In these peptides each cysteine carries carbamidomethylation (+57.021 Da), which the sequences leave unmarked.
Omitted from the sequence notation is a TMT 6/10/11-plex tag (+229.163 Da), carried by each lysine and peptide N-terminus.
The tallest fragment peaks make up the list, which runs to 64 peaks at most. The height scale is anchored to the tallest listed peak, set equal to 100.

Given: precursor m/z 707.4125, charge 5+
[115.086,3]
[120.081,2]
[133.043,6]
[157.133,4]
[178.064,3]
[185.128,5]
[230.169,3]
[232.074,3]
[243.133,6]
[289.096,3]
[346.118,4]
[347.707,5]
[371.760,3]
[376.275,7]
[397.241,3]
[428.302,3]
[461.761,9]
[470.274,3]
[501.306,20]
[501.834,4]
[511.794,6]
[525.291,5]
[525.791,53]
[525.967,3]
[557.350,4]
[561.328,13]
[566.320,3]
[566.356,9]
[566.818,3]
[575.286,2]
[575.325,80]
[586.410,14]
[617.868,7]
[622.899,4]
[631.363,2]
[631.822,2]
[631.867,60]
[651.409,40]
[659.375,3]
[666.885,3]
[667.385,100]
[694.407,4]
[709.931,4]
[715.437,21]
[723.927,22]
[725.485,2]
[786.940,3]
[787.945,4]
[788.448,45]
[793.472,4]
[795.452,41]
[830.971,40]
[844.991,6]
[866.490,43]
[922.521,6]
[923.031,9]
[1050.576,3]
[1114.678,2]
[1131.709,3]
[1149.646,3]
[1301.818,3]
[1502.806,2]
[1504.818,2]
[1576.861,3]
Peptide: VVEHVEQVLAIELLAACQGIEFLRPLK
Certainty: 0.99
Molecular formula: C156[13C]8H272N38[15N]2O43S
Monoisotopic mass: 3532.0257 Da
Precursor error: +0.1 ppm
Share of listed intensity explained: 88%
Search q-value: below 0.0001
Protein match: Histidine ammonia-lyase (Hal, P35492)
Position in protein: 545-571
Organism: Mus musculus
Neutral mass: 3532.026 Da
Residues whose order the peaks leave open: V1-V2, F22-L23, P25-L26
Identified fragments:
| m/z | ion |
|---|---|
| 376.275 | y1 |
| 586.410 | y3 |
| 371.760 | y4^2 |
| 501.834 | y6^2 |
| 1131.709 | y7 |
| 566.356 | y7^2 |
| 622.899 | y8^2 |
| 1301.818 | y9 |
| 651.409 | y9^2 |
| 715.437 | y10^2 |
| 795.452 | y11^2 |
| 830.971 | y12^2 |
| 866.490 | y13^2 |
| 923.031 | y14^2 |
| 428.302 | b2 |
| 557.350 | b3 |
| 694.407 | b4 |
| 347.707 | b4^2 |
| 793.472 | b5 |
| 397.241 | b5^2 |
| 922.521 | b6 |
| 461.761 | b6^2 |
| 1050.576 | b7 |
| 525.791 | b7^2 |
| 1149.646 | b8 |
| 575.325 | b8^2 |
| 631.867 | b9^2 |
| 667.385 | b10^2 |
| 723.927 | b11^2 |
| 788.448 | b12^2 |
| 844.991 | b13^2 |
| 725.485 | y4-NH3 |
| 1114.678 | y7-NH3 |
| 786.940 | y11-NH3^2 |
| 566.320 | b8-H2O^2 |
| 157.133 | internal LA-CO |
| 185.128 | internal LA |
| 232.074 | internal AC |
| 243.133 | internal IE |
| 289.096 | internal CQ |
| 346.118 | internal CQG |
| 120.081 | Imm-F |
| 133.043 | Imm-C(cam) |
| 230.169 | intact tag |
| 566.818 | b8-H2O^2 M+1 |

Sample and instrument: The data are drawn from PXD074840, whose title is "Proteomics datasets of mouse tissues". Sample origin: Mus musculus. The sample: strain: C57BL/6N; sex: male and female mixed in TMT set. The enzyme used for digestion was trypsin. Acquired on Orbitrap Exploris 240 with HCD.